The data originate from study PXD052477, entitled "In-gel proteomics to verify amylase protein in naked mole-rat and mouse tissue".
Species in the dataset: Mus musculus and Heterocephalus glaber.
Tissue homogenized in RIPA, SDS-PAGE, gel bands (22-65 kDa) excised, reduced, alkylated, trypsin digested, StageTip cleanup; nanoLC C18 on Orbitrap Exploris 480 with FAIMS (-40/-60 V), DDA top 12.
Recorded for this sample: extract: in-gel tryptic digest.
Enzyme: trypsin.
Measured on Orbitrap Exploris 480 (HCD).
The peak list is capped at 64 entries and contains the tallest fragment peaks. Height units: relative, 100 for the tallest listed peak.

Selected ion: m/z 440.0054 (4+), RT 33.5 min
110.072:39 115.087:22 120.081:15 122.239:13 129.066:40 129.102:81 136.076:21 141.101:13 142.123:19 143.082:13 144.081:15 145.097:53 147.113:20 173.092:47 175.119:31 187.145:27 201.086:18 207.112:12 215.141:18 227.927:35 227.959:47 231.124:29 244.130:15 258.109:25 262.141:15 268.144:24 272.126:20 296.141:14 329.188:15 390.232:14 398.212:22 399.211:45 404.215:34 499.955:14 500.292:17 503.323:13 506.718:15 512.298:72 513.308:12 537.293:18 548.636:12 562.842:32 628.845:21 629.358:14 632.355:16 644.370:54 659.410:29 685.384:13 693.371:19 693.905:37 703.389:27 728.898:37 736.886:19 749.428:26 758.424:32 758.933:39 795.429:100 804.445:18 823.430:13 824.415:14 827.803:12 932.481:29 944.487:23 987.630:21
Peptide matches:
* IGAEVYHSLKGVIKDK (prob. 99%)
Chemical formula: C80H133N21O23; Precursor error: +2.4 ppm; Cleavages seen: 11 of 15; Organism: Heterocephalus glaber; Neutral mass: 1755.992 Da; Order not fixed by the main ion series: G2-A3, S8-K10, G11-V12
Labelled peaks: 147.113 y1+ +K, 262.141 y2+ +D, 390.232 y3+ +K, 503.323 y4+ +I, 659.410 y6+ +GV, 987.630 y9+ +SLK, 562.842 y10++ +H, 644.370 y11++ +Y, 693.905 y12++ +V, 758.424 y13++ +E, 548.636 y15+++ +GA, 129.102 y1-H2O+, 244.130 y2-H2O+, 685.384 y12-NH3++, 749.428 y13-H2O++, 258.109 GAE internal, 110.072 H immonium, 136.076 Y immonium